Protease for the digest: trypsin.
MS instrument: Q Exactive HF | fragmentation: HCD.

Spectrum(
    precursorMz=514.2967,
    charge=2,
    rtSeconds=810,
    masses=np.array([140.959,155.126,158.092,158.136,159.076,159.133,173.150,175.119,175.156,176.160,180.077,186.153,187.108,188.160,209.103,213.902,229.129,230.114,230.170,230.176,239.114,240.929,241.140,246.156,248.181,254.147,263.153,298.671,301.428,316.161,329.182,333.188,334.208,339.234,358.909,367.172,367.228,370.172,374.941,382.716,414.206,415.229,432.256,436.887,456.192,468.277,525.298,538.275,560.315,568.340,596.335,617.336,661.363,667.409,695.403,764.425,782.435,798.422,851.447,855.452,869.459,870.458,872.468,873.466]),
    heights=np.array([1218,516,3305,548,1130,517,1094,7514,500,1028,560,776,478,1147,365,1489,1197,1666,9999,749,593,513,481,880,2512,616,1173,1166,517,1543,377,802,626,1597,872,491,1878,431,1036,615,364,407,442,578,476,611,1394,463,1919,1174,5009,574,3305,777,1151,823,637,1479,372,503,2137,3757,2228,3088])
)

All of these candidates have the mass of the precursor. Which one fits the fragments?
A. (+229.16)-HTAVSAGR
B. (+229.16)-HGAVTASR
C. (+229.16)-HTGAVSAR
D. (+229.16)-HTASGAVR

C ((+229.16)-HTGAVSAR).

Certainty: confident, 99%
Marked peaks: y1 175.119; y2 246.156; y3 333.188; y4 432.256; y6 560.315; y7 661.363; b1 367.228; b2 468.277; b3 525.298; b4 596.335; b4++ 298.671; b5 695.403; b6 782.435; y1-NH3 158.092; y2-NH3 229.129; y3-NH3 316.161; y4-NH3 415.229; b6-H2O 764.425; b6-H2O++ 382.716; a1 339.234; a4 568.340; a5 667.409; int. TG 159.076; int. VS 187.108; int. TGA 230.114; int. TGAV 329.182; tag ion 230.170